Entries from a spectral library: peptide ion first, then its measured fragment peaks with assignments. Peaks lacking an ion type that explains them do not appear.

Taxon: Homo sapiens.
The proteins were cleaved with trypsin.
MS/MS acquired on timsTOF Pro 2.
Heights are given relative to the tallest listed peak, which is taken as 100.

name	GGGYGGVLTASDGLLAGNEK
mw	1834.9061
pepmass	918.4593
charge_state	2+
       m/e        int        ion
================================
    518.26         40         y5
    520.25         65         a7
    530.23         40     b7-H2O
    548.24         53         b7
    631.33          9         y6
    643.32         15     b8-H2O
    661.32         57         b8
    734.38         15         a9
    762.38         54         b9
    801.44         43         y8
    902.44         11    b11-H2O
    909.45         39 prec-H2O 2+
    916.47         19         y9
   1003.50         75        y10
   1074.54         89        y11
   1175.59        100        y12
   1205.56         12        b14
   1288.67         93        y13
   1501.78         15        y16
   1689.82          9        b19
Confidence: confident